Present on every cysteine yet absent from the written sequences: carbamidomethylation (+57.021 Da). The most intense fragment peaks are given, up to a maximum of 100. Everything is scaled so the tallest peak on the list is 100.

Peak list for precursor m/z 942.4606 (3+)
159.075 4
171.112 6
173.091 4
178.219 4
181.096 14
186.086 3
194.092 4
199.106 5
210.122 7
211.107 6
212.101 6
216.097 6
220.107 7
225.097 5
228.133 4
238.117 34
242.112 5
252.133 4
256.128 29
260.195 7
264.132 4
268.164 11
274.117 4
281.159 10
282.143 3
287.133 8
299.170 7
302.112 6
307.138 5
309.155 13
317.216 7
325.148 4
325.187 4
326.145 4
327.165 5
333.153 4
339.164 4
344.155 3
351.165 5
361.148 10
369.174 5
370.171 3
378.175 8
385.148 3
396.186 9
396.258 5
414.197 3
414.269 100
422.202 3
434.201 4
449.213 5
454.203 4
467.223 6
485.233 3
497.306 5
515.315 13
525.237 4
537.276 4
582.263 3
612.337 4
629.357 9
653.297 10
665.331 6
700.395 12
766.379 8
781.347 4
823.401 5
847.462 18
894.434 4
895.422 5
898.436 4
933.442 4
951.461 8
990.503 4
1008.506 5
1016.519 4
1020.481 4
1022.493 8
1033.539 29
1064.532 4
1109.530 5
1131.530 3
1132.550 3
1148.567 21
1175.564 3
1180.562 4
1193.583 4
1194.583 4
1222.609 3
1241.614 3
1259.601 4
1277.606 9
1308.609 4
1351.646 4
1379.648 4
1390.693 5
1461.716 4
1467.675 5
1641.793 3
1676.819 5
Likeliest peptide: GPTASAGQLGATHSQALEN[Deamidated]WFANTPGLK
Conf.: firm, 99%
Not ruled out: -
Modified residues: deamidation on N19
Error: -6.4 ppm
Cleavages seen: 17 of 27
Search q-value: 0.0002
Organism: Flavobacterium johnsoniae
Order taken from the database: G1-T3, G7-H13, S14-Q15, L27-K28
Explained peaks:
m/z 159.075: internal-AS
m/z 171.112: internal-LG
m/z 173.091: internal-TA
m/z 181.096: internal-PT-18
m/z 186.086: internal-GQ
m/z 199.106: internal-PT
m/z 216.097: internal-SQ
m/z 225.097: internal-HS
m/z 228.133: a3
m/z 238.117: b3-18
m/z 256.128: b3
m/z 260.195: y2
m/z 268.164: internal-PGL
m/z 274.117: internal-N[Deamidated]W-28
m/z 287.133: internal-SQA
m/z 299.170: a4
m/z 302.112: internal-N[Deamidated]W
m/z 309.155: b4-18
m/z 317.216: y3
m/z 326.145: internal-THS
m/z 327.165: b4
m/z 333.153: internal-FAN
m/z 344.155: internal-SAGQ
m/z 370.171: internal-NTPG
m/z 396.186: b5-18
m/z 396.258: y4-18
m/z 414.197: b5
m/z 414.269: y4
m/z 434.201: internal-FANT
m/z 454.203: internal-THSQ
m/z 467.223: b6-18
m/z 485.233: b6
m/z 497.306: y5-18
m/z 515.315: y5
m/z 612.337: y6-17
m/z 629.357: y6
m/z 700.395: y7
m/z 847.462: y8
m/z 894.434: b11-17
m/z 898.436: y16-18^2
m/z 1016.519: y9-17
m/z 1033.539: y9
m/z 1131.530: y10-17
m/z 1148.567: y10
m/z 1259.601: y11-18
m/z 1277.606: y11
m/z 1390.693: y12
m/z 1461.716: y13
m/z 1676.819: y15

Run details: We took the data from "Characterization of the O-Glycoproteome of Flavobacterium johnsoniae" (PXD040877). Biological source: Flavobacterium johnsoniae UW101. Sample details: strain: UW101; material: soluble fraction; extract: SDS-PAGE gel bands, trypsin digest. Proteolysis: trypsin. Instrument used: Orbitrap Fusion Lumos.